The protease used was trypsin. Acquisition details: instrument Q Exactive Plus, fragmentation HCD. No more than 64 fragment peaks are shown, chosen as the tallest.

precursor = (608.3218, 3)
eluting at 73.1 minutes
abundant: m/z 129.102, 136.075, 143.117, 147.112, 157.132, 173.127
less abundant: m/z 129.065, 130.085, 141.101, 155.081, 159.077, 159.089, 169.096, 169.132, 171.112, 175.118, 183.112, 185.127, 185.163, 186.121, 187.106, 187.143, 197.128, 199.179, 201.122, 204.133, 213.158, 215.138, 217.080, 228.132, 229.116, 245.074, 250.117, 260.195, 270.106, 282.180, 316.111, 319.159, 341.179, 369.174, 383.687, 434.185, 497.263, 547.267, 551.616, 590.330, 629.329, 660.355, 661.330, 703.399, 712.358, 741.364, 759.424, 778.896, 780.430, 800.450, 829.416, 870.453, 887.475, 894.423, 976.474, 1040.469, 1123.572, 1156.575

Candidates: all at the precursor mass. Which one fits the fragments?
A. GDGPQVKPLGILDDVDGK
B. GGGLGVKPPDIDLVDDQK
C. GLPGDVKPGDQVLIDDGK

The answer is C. Match counts for b and y ions: 3 for A, 1 for B and 10 for C.

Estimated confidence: secure, 99%
Fragment ions:
129.102 → y1-H2O
143.117 → a2
147.112 → y1
270.106 → internal PGD
130.085 → y1-NH3
204.133 → y2
434.185 → y4
1156.575 → y11
319.159 → y3
171.112 → b2
369.174 → internal PGDV
660.355 → y6
547.267 → y5
551.616 → y16^3+
887.475 → y8
186.121 → y2-H2O
187.106 → y2-NH3
759.424 → y7
870.453 → y8-NH3